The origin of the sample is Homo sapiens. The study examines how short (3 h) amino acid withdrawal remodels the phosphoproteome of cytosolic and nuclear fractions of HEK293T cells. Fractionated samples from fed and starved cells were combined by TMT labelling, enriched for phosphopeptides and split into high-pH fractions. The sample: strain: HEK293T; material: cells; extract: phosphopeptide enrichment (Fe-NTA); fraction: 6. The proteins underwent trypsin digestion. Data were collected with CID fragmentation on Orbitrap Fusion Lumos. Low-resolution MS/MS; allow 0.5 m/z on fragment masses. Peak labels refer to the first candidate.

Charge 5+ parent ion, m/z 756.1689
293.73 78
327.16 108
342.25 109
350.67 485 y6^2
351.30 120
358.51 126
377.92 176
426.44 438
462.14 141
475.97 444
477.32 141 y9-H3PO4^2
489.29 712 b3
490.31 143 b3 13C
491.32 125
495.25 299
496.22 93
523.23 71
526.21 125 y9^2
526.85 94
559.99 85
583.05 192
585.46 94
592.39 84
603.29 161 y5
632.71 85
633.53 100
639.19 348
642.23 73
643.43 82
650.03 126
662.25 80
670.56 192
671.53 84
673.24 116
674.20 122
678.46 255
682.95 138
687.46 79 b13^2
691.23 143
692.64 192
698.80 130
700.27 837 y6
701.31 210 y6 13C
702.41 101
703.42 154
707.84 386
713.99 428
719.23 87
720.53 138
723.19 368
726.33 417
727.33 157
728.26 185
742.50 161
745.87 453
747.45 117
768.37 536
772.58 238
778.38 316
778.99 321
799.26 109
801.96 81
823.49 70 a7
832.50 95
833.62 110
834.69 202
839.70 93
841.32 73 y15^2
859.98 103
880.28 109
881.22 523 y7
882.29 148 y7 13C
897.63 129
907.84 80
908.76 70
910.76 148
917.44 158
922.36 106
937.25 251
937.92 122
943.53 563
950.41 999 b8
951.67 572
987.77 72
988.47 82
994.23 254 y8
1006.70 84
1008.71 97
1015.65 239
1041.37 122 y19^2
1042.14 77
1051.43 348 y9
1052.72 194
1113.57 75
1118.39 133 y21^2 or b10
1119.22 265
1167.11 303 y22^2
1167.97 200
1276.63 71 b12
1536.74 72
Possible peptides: {"[TMT6plex]-GAMPPAPVPAGTPAPPGPATMM[Oxidation]PDGTLGLT[Phospho]PPTTER": 0.50, "[TMT6plex]-GAMPPAPVPAGTPAPPGPATM[Oxidation]MPDGTLGLT[Phospho]PPTTER": 0.45}
Too few site-determining ions to place the modification firmly.
Source protein: Non-POU domain-containing octamer-binding protein (NONO, Q15233)